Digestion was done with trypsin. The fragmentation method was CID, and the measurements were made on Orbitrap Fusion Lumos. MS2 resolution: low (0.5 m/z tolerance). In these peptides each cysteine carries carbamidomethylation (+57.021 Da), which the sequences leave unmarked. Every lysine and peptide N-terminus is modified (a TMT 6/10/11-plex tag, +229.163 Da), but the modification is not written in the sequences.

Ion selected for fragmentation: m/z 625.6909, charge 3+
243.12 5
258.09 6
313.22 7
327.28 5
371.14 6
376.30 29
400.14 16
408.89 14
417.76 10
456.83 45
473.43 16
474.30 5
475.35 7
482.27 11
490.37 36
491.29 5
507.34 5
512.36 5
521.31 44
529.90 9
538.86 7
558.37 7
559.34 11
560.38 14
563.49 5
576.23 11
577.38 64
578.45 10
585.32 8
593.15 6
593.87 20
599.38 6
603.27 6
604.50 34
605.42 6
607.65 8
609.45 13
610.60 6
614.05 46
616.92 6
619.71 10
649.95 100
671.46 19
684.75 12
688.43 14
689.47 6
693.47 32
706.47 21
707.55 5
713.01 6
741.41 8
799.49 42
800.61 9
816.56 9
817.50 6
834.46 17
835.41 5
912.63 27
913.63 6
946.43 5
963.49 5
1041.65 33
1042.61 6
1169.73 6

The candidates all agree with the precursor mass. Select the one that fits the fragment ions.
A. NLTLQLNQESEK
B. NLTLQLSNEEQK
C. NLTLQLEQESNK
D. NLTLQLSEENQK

Final answer: C, NLTLQLEQESNK. Matching the b and y ions to the spectrum gives 10 for A, 10 for B, 17 for C and 10 for D.

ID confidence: very strong, 99%
Explained peaks:
* 649.95 = b9^2
* 577.38 = y3
* 456.83 = b6^2
* 521.31 = b7^2
* 799.49 = b5
* 490.37 = y2
* 1041.65 = b7
* 693.47 = b10^2
* 376.30 = y1
* 912.63 = b6
* 706.47 = y4
* 593.87 = y8-H2O^2
* 671.46 = b4
* 834.46 = y5
* 688.43 = y4-H2O
* 560.38 = y3-NH3
* 559.34 = y3-H2O
* 482.27 = y6^2
* 578.45 = y3 isotope
* 619.71 = prec-H2O^3
* 417.76 = y5^2
* 529.90 = y7-H2O^2
* 816.56 = y5-H2O
* 800.61 = b5 isotope
* 585.32 = b8^2
* 741.41 = b11-H2O^2
* 538.86 = y7^2
* 558.37 = b3
* 913.63 = b6 isotope
* 1169.73 = b8
* 1042.61 = b7 isotope
* 707.55 = y4 isotope
* 835.41 = y5 isotope
* 963.49 = y6
* 491.29 = y2 isotope
* 512.36 = b7-H2O^2